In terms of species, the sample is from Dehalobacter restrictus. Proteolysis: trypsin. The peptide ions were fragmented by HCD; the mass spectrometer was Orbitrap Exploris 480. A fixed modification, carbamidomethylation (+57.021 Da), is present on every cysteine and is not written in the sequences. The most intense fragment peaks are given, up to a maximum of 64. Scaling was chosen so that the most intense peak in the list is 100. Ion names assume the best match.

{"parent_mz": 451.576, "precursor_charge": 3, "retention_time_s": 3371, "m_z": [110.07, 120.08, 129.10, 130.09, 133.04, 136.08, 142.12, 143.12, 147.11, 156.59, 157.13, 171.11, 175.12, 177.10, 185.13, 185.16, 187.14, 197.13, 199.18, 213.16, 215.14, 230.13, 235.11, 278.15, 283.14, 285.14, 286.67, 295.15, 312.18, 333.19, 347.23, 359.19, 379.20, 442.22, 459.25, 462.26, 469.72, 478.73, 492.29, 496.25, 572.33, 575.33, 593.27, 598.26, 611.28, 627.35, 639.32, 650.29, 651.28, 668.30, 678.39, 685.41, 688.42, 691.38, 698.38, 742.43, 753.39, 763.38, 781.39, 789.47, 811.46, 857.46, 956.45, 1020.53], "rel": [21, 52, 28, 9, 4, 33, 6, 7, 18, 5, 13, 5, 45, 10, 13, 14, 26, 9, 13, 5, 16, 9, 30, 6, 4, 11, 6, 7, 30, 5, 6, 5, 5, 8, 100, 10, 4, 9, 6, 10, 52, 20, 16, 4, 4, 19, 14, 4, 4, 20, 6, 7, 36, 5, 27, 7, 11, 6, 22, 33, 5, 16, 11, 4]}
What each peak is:
- y1, 175.12
- y2, 312.18
- y2 2+, 156.59
- y3, 459.25
- y3 2+, 230.13
- y4, 572.33
- y4 2+, 286.67
- y5, 685.41
- y6, 742.43
- y7, 857.46
- y8, 1020.53
- b3, 333.19
- b4, 496.25
- b5, 611.28
- b6, 668.30
- b7, 781.39
- y2-NH3, 295.15
- y3-NH3, 442.22
- y4-NH3 2+, 278.15
- b5-H2O, 593.27
- b6-H2O, 650.29
- b6-NH3, 651.28
- b7-H2O, 763.38
- a7, 753.39
- internal GL-CO, 143.12
- internal GL, 171.11
- internal FH, 285.14
- imm(H), 110.07
- imm(F), 120.08
- imm(Y), 136.08
Best candidate: KGFYN[Deamidated]GLIFHR (prob. 99%)
Modified residues: deamidation on N5; Molecular formula: C65H93N17O15; Theoretical neutral mass: 1351.7037 Da; Share of listed intensity explained: 54%; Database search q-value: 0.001; Source protein: Peptidyl-prolyl cis-trans isomerase (GQ588_03165, A0A857DGW0); Residues: 38-48; Species: Dehalobacter restrictus; Neutral mass: 1351.706 Da